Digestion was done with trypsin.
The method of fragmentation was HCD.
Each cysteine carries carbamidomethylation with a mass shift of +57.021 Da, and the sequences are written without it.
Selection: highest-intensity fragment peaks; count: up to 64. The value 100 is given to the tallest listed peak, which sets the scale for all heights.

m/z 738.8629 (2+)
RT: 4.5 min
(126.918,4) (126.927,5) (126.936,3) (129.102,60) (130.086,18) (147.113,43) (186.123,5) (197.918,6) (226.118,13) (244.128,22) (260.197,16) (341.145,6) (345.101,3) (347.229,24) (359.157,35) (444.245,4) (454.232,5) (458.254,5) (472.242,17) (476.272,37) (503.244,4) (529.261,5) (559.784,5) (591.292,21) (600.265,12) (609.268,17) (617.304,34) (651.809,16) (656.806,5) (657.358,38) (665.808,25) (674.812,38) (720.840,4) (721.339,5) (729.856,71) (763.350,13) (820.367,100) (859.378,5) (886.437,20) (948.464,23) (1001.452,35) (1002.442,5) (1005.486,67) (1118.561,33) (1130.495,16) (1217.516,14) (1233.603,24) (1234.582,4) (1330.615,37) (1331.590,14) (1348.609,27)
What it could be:
1. KDDLGKGGDDESLK	0.99
Modified residues: none; Chemical formula: C60H101N17O26; Monoisotopic mass: 1475.7104 Da; Error: +0.6 ppm; Explained intensity: 95%; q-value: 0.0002; Order taken from the database: G8-D9
Identified fragments: 147.11 -> y1+, 260.20 -> y2+, 347.23 -> y3+, 476.27 -> y4+, 591.29 -> y5+, 763.35 -> y7+, 820.37 -> y8+, 948.46 -> y9+, 1005.49 -> y10+, 503.24 -> y10++, 1118.56 -> y11+, 559.78 -> y11++, 1233.60 -> y12+, 617.30 -> y12++, 1348.61 -> y13+, 674.81 -> y13++, 244.13 -> b2+, 359.16 -> b3+, 472.24 -> b4+, 529.26 -> b5+, 657.36 -> b6+, 886.44 -> b9+, 1001.45 -> b10+, 1130.50 -> b11+, 1217.52 -> b12+, 609.27 -> b12++, 1330.62 -> b13+, 665.81 -> b13++, 129.10 -> y1-H2O+, 130.09 -> y1-NH3+, 458.25 -> y4-H2O+, 1331.59 -> y13-NH3+, 226.12 -> b2-H2O+, 341.15 -> b3-H2O+, 454.23 -> b4-H2O+, 600.27 -> b12-H2O++, 656.81 -> b13-H2O++, 444.25 -> a4+, 729.86 -> precursor-H2O++, 186.12 -> int. GK, 345.10 -> int. GGDD